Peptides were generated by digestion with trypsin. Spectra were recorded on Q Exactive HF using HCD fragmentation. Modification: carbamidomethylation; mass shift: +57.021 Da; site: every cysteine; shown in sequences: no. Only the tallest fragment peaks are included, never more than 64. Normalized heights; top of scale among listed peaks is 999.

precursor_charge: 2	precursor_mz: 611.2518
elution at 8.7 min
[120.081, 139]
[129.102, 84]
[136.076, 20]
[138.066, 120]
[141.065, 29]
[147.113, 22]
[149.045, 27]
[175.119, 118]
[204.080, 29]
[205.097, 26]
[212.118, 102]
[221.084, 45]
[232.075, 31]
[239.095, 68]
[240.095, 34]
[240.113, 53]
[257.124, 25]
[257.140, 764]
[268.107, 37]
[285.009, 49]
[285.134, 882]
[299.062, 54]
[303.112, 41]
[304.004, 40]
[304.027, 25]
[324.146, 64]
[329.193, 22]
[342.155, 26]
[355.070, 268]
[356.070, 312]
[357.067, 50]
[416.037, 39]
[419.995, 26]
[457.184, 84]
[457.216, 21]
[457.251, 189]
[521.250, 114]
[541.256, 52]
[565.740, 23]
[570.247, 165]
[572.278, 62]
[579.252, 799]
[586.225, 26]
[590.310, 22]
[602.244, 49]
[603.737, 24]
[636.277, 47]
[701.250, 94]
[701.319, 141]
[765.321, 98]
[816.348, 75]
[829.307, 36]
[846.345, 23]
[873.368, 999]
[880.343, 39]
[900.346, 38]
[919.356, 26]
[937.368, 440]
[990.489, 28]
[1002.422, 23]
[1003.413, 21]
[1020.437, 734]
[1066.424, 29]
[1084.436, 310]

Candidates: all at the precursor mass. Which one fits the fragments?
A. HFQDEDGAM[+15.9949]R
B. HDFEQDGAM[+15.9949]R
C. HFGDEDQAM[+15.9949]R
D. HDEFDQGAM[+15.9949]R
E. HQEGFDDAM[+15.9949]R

The answer is HFGDEDQAM[+15.9949]R, option C.

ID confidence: 99%
Peak labels:
m/z 175.119: y1+
m/z 521.250: y4+
m/z 636.277: y5+
m/z 765.321: y6+
m/z 880.343: y7+
m/z 937.368: y8+
m/z 1084.436: y9+
m/z 285.134: b2+
m/z 342.155: b3+
m/z 457.184: b4+
m/z 586.225: b5+
m/z 701.250: b6+
m/z 829.307: b7+
m/z 900.346: b8+
m/z 329.193: y3-CH4SO+
m/z 457.251: y4-CH4SO+
m/z 572.278: y5-CH4SO+
m/z 701.319: y6-CH4SO+
m/z 816.348: y7-CH4SO+
m/z 873.368: y8-CH4SO+
m/z 919.356: y8-H2O+
m/z 1020.437: y9-CH4SO+
m/z 1066.424: y9-H2O+
m/z 324.146: b3-H2O+
m/z 257.140: a2+
m/z 579.252: precursor-CH4SO++
m/z 602.244: precursor-H2O++
m/z 205.097: int FG
m/z 120.081: immonium F